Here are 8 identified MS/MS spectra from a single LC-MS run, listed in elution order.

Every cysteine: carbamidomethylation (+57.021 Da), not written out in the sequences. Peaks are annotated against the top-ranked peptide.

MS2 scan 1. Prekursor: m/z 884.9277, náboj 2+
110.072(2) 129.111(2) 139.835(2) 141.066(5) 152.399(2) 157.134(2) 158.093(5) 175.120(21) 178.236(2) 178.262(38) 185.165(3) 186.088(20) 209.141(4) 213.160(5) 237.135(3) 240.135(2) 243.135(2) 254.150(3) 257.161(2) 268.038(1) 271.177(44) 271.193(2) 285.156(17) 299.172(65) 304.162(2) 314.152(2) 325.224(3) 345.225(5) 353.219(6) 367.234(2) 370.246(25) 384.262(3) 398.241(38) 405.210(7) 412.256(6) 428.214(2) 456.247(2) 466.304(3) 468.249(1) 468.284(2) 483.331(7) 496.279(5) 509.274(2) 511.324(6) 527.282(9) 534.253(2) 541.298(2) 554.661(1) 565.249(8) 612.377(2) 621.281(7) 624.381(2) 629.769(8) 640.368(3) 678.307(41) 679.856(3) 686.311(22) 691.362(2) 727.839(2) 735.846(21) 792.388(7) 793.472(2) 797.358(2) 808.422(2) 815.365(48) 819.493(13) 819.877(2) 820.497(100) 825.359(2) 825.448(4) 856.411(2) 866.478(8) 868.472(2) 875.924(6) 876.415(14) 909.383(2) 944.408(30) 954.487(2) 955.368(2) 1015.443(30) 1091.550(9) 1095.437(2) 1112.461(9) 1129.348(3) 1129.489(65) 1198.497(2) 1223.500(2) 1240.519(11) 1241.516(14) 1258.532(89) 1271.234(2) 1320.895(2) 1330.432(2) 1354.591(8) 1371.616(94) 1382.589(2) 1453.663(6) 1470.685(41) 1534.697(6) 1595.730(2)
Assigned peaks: 175.120 = y1, 304.162 = y2, 405.210 = y3, 534.253 = y4, 621.281 = y5, 678.307 = y6, 815.365 = y7, 944.408 = y8, 1015.443 = y9, 1129.489 = y10, 565.249 = y10^2, 1258.532 = y11, 629.769 = y11^2, 1371.616 = y12, 686.311 = y12^2, 1470.685 = y13, 735.846 = y13^2, 792.388 = y14^2, 856.411 = y16^2, 186.088 = b3, 299.172 = b4, 398.241 = b5, 511.324 = b6, 640.368 = b7, 825.448 = b9, 954.487 = b10, 1091.550 = b11, 797.358 = y7-18, 1112.461 = y10-17, 1240.519 = y11-18, 1241.516 = y11-17, 1354.591 = y12-17, 1453.663 = y13-17, 808.422 = b9-17, 158.093 = a3, 271.177 = a4, 370.246 = a5, 483.331 = a6, 612.377 = a7, 875.924 = p-18^2, 876.415 = p-17^2, 185.165 = IV-28 internal, 213.160 = IV internal, 243.135 = LE internal, 428.214 = LENA internal, 456.247 = VLEN internal, 110.072 = immonium H
Ranked matches:
- GGAIVLENAEHGSETER	99%
Modified residues: none
Mass error: +1.2 ppm
Taxon: Rhizobium etli
Precursor neutral mass: 1767.841 Da
Order taken from the database: G2-A3

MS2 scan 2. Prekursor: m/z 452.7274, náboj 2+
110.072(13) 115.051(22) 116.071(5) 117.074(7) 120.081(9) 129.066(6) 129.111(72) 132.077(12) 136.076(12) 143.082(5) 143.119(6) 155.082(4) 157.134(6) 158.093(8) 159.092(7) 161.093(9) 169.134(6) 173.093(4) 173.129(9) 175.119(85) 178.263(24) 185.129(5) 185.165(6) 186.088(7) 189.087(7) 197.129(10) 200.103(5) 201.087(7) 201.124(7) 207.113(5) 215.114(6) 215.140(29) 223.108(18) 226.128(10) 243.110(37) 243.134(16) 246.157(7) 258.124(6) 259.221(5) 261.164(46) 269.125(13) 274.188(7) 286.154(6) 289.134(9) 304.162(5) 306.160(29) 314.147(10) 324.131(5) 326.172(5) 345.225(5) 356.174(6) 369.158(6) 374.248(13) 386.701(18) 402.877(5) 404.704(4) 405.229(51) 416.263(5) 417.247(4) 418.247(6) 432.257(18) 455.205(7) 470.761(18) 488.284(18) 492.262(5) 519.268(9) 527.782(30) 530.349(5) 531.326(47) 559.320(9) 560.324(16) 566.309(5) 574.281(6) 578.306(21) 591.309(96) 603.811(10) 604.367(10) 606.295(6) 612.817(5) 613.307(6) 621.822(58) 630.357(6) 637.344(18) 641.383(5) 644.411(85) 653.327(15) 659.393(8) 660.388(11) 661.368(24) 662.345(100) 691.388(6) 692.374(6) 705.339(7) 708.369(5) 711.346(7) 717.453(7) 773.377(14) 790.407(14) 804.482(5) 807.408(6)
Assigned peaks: 175.119 = y1, 306.160 = y2, 405.229 = y3, 591.309 = y4, 662.345 = y5, 790.407 = y6, 115.051 = b2, 243.110 = b3, 314.147 = b4, 158.093 = y1-17, 289.134 = y2-17, 574.281 = y4-17, 773.377 = y6-17, 215.114 = a3, 286.154 = a4, 159.092 = immonium W
Ranked matches:
- GGQAWVMR	99%
Modified residues: none
Mass error: +1.9 ppm
Taxon: Rhizobium etli
Precursor neutral mass: 903.440 Da
Order taken from the database: none

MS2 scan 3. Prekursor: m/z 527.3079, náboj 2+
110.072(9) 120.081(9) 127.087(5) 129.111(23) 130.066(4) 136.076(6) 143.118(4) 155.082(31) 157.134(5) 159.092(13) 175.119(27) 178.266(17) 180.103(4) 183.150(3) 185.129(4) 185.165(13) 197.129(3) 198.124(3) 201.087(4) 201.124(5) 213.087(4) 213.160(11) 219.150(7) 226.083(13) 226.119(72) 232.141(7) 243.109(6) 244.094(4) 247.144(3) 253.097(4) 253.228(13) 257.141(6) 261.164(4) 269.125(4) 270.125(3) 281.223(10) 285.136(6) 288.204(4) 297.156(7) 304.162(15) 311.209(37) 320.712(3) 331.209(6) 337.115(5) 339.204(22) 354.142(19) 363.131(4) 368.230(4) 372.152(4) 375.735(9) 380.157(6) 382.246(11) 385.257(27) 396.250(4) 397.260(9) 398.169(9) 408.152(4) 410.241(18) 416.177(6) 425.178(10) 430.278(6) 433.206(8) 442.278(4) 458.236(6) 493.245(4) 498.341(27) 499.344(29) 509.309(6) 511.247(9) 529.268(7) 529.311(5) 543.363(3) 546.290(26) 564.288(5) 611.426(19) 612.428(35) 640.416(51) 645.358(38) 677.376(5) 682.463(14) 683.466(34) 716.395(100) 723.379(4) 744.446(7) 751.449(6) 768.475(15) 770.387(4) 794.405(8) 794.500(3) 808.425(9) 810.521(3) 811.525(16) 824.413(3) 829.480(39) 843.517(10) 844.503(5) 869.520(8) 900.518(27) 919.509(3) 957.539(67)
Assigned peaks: 175.119 = y1, 288.204 = y2, 385.257 = y3, 498.341 = y4, 611.426 = y5, 682.463 = y6, 810.521 = y7, 244.094 = b2, 372.152 = b3, 368.230 = y3-17, 226.083 = b2-18, 354.142 = b3-18, 425.178 = b4-18
Ranked matches:
- ENQAILPLR	90%
Modified residues: none
Mass error: +3.2 ppm
Taxon: Rhizobium etli
Precursor neutral mass: 1052.601 Da
Order taken from the database: E1-N2

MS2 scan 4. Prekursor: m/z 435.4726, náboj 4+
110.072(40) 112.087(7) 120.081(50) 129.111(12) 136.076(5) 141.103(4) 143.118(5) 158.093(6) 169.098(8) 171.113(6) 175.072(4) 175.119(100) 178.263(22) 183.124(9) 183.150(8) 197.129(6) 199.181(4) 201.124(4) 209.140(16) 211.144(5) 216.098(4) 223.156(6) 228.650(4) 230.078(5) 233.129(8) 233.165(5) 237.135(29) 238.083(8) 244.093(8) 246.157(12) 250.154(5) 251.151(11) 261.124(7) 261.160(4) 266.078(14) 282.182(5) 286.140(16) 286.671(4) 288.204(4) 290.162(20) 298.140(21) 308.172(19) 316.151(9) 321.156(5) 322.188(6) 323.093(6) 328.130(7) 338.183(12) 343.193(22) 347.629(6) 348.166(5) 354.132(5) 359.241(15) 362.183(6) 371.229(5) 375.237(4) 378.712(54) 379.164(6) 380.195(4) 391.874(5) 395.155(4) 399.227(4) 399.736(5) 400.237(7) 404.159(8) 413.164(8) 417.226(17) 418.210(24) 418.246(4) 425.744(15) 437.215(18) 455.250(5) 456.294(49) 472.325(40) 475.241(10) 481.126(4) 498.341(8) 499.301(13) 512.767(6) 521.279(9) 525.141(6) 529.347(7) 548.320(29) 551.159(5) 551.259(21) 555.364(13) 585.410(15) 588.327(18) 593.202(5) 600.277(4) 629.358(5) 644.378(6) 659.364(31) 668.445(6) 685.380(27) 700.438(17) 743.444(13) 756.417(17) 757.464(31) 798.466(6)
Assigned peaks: 175.119 = y1, 338.183 = y2, 548.320 = y4, 685.380 = y5, 343.193 = y5^2, 798.466 = y6, 399.736 = y6^2, 521.279 = y8^2, 237.135 = b2, 308.172 = b3, 437.215 = b4, 551.259 = b5, 158.093 = y1-17, 321.156 = y2-17, 417.226 = y3-18, 418.210 = y3-17, 455.250 = y7-18^2, 512.767 = y8-17^2, 290.162 = b3-18, 209.140 = a2, 362.183 = EIH-18 internal, 380.195 = EIH internal, 110.072 = immonium H, 112.087 = immonium R-17, 120.081 = immonium F, 136.076 = immonium Y
Ranked matches:
- HVAENFNEIHLPYR	99%
Modified residues: none
Mass error: +1.5 ppm
Taxon: Rhizobium etli
Precursor neutral mass: 1737.861 Da
Order taken from the database: H1-V2, N7-E8, L11-P12

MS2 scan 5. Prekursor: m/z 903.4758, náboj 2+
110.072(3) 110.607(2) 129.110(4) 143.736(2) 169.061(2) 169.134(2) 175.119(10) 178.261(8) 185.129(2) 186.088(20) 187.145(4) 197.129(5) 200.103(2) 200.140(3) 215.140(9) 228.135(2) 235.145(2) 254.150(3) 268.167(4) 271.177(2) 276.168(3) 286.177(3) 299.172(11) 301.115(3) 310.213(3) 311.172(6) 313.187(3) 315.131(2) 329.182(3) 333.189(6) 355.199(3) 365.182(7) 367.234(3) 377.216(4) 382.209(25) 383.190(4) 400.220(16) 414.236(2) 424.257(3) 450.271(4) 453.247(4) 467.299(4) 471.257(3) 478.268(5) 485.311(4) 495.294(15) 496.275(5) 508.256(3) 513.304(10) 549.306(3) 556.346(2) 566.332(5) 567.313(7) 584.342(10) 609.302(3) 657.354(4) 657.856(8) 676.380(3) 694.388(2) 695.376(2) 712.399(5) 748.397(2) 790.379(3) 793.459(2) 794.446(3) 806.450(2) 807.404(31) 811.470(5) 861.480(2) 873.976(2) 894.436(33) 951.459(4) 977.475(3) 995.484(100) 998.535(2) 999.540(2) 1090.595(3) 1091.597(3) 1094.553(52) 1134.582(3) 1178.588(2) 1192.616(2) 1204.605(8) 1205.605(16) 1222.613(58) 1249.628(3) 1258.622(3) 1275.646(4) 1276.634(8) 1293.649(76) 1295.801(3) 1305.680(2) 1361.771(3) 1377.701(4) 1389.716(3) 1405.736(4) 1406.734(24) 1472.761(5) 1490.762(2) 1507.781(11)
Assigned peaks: 175.119 = y1, 276.168 = y2, 377.216 = y3, 508.256 = y4, 609.302 = y5, 807.404 = y7, 894.436 = y8, 995.484 = y9, 1094.553 = y10, 1222.613 = y11, 1293.649 = y12, 1406.734 = y13, 1507.781 = y14, 186.088 = b2, 299.172 = b3, 400.220 = b4, 513.304 = b5, 584.342 = b6, 712.399 = b7, 811.470 = b8, 999.540 = b10, 790.379 = y7-17, 977.475 = y9-18, 1204.605 = y11-18, 1275.646 = y12-18, 1276.634 = y12-17, 1389.716 = y13-17, 1490.762 = y14-17, 169.061 = b2-17, 382.209 = b4-18, 383.190 = b4-17, 495.294 = b5-18, 496.275 = b5-17, 566.332 = b6-18, 567.313 = b6-17, 694.388 = b7-18, 695.376 = b7-17, 793.459 = b8-18, 794.446 = b8-17, 271.177 = a3, 485.311 = a5, 556.346 = a6, 185.129 = LA internal, 187.145 = IT-28 internal, 197.129 = IT-18 internal, 200.103 = AQ internal, 200.140 = NI-28 internal, 215.140 = IT internal, 228.135 = NI internal, 268.167 = TLA-18 internal, 286.177 = TLA internal, 311.172 = NIT-18 internal, 313.187 = LAQ internal, 329.182 = NIT internal, 414.236 = TLAQ internal
Ranked matches:
- ANITLAQVTSPTTMTTR	99%
Modified residues: none
Mass error: +1.0 ppm
Taxon: Rhizobium etli
Precursor neutral mass: 1804.937 Da
Order taken from the database: A1-N2, P11-T12

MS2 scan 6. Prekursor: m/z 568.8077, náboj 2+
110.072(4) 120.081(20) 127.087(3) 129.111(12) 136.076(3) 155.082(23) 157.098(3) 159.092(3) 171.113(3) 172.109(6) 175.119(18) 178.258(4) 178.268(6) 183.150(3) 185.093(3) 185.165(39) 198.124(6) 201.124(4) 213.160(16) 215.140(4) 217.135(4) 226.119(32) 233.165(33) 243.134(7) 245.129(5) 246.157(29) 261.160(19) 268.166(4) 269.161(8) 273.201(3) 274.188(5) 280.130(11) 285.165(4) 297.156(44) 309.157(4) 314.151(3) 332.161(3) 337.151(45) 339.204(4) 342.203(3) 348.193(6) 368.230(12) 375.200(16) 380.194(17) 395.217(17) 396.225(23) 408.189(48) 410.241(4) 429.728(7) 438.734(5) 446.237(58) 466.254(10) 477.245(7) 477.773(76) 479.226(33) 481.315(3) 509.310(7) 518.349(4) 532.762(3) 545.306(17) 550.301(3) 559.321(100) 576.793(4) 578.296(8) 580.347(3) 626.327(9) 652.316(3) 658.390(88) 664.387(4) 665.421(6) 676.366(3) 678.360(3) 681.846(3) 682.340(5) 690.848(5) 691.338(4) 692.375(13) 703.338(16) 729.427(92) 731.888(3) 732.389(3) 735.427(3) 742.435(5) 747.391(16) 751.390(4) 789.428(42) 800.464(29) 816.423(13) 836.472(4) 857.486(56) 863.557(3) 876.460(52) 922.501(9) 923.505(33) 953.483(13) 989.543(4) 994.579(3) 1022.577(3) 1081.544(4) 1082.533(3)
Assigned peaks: 175.119 = y1, 246.157 = y2, 375.200 = y3, 446.237 = y4, 559.321 = y5, 658.390 = y6, 729.427 = y7, 800.464 = y8, 857.486 = y9, 477.773 = y10^2, 280.130 = b3, 337.151 = b4, 408.189 = b5, 479.226 = b6, 578.296 = b7, 155.082 = a2, 309.157 = a4, 380.194 = a5, 550.301 = a7, 171.113 = AV internal, 226.119 = APG internal, 297.156 = APGA internal, 396.225 = PGAAV internal, 509.310 = PGAAVL internal
Ranked matches:
- (-17.03)-QAPGAAVLAEAR	99%
Modified residues: cyclisation to pyroglutamate on the N-terminus
Mass error: +2.0 ppm
Taxon: Rhizobium etli
Precursor neutral mass: 1135.601 Da
Order taken from the database: Q1-A2
Probable co-eluting peptide: LVLEVAQHLGENEVR [z=3] - 213.160 = b2, 274.188 = y2, 703.338 = y6, 816.423 = y7, 953.483 = y8, 1081.544 = y9

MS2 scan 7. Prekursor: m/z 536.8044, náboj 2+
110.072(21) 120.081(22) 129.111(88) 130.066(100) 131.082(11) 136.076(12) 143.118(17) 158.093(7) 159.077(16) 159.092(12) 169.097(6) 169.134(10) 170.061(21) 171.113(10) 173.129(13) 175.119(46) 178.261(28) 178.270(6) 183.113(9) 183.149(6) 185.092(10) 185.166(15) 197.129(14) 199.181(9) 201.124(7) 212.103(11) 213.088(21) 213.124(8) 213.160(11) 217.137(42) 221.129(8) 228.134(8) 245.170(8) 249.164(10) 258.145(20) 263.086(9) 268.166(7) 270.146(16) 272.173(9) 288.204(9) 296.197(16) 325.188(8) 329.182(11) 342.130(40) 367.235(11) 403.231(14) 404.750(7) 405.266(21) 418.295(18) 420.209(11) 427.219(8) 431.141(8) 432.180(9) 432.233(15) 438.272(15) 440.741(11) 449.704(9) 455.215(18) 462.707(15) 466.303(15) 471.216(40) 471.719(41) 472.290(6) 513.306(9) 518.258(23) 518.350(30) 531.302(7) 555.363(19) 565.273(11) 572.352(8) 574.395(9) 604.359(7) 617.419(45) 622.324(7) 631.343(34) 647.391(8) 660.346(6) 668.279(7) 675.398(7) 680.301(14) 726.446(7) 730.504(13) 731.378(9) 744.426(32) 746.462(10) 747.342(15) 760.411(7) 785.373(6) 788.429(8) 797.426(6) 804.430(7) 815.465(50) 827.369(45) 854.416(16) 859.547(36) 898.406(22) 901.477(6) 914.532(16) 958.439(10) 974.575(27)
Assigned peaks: 175.119 = y1, 403.231 = y3, 518.258 = y4, 631.343 = y5, 744.426 = y6, 815.465 = y7, 914.532 = y8, 159.077 = b2, 258.145 = b3, 329.182 = b4, 158.093 = y1-17, 131.082 = a2
Ranked matches:
- SAVALLDLDR	99%
Modified residues: none
Mass error: +1.7 ppm
Taxon: Rhizobium etli
Precursor neutral mass: 1071.594 Da
Order taken from the database: S1-A2, L8-D9

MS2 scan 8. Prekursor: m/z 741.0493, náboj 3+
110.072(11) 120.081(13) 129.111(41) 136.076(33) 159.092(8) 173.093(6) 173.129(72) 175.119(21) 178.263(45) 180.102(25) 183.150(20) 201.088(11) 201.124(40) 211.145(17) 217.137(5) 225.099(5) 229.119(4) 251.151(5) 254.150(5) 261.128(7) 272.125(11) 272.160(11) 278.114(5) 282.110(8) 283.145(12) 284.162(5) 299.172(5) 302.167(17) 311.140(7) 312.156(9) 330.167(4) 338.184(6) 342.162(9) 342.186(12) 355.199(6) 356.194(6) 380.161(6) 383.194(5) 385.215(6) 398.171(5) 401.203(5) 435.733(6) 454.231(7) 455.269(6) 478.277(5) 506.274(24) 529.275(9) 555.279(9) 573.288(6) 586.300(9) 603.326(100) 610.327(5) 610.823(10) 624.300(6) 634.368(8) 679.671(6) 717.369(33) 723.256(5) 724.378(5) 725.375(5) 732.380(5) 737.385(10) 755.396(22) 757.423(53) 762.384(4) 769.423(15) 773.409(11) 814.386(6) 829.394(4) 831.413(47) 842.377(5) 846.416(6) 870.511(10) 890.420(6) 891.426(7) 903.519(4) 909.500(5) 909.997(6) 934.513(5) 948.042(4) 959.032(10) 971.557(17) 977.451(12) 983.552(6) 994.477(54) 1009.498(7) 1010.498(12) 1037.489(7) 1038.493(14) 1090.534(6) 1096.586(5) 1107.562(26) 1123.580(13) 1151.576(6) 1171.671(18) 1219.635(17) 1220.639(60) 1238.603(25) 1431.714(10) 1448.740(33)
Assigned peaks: 175.119 = y1, 338.184 = y2, 506.274 = y4, 603.326 = y5, 302.167 = y5^2, 717.369 = y6, 831.413 = y7, 994.477 = y8, 1107.562 = y9, 1238.603 = y10, 1448.740 = y12, 201.124 = b2, 272.160 = b3, 401.203 = b4, 573.288 = b6, 773.409 = b8, 983.552 = b10, 586.300 = y5-17, 814.386 = y7-17, 977.451 = y8-17, 1090.534 = y9-17, 1431.714 = y12-17, 254.150 = b3-18, 383.194 = b4-18, 454.231 = b5-18, 555.279 = b6-18, 755.396 = b8-18, 173.129 = a2, 173.093 = AT internal, 183.150 = LP-28 internal, 201.088 = AE internal, 211.145 = LP internal, 272.125 = AEA internal, 278.114 = YN internal, 342.186 = PIM internal, 455.269 = LPIM internal, 732.380 = PIMLYN internal, 136.076 = immonium Y
Ranked matches:
- TVAEATSLPIMLYNNPPAYR	99%
Modified residues: none
Mass error: +0.5 ppm
Taxon: Rhizobium etli
Precursor neutral mass: 2220.126 Da
Order taken from the database: T1-V2, A5-T6, S7-L8, P9-I10, P17-A18
Probable co-eluting peptide: FYSLTIPSDVLAR [z=2] - 311.140 = b2, 398.171 = b3, 757.423 = y7, 870.511 = y8, 971.557 = y9, 1171.671 = y11

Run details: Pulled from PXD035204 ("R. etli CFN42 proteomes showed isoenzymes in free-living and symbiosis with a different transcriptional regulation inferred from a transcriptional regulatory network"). The sample material stems from Rhizobium etli CFN 42. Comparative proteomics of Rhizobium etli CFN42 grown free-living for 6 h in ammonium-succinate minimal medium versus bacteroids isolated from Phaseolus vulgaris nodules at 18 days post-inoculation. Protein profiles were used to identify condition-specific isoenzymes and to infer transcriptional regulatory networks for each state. Recorded for this sample: strain: CFN42; material: free-living cells; setting: free-living culture; time: 6 h growth; medium: minimal medium with ammonium chloride and succinate. The proteins were cleaved with trypsin. Spectra from LTQ, fragmentation method HCD.